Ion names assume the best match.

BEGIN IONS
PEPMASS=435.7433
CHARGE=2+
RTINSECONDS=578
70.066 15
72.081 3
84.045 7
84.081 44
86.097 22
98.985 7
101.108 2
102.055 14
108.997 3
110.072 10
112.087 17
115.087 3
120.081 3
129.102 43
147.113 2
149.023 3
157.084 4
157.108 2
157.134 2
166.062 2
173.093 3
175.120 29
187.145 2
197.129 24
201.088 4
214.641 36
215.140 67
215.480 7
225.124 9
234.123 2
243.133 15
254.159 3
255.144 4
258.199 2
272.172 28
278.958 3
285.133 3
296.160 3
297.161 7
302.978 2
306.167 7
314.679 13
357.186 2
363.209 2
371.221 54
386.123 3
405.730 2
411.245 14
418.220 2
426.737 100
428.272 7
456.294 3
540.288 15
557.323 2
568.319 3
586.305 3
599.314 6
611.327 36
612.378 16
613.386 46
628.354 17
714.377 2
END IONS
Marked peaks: 175.120 y1+ +R; 272.172 y2+ +P; 428.272 y3+ +R; 557.323 y4+ +E; 628.354 y5+ +A; 314.679 y5++; 371.221 y6++ +L; 243.133 b2+ +EL; 599.314 b5+ +AER; 157.108 y1-H2O+; 254.159 y2-H2O+; 255.144 y2-NH3+; 411.245 y3-NH3+; 540.288 y4-NH3+; 611.327 y5-NH3+; 306.167 y5-NH3++; 225.124 b2-H2O+; 296.160 b3-H2O+; 102.055 a1+; 215.140 a2+; 426.737 prec-H2O++; 173.093 internal AE-CO; 201.088 internal AE; 357.186 internal AER; 70.066 P immonium; 84.045 E-H2O immonium; 86.097 L/I immonium; 112.087 R-NH3 immonium
Leading candidate: ELAERPR
Match confidence: 0.99
Mods: none
Monoisotopic mass: 869.4719 Da
Bonds covered: 6 of 6
Source protein: Malate synthase G (aceB, Q0REJ5)
Location: 564-570
Taxon: Frankia alni
Precursor neutral mass: 869.472 Da
Stretches of unproven order: none

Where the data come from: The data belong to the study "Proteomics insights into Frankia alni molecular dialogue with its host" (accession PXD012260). The sample was prepared from Frankia alni ACN14a. Sample details: strain: ACN14a. Digestion was done with trypsin. Mass spectrometer used: Q Exactive.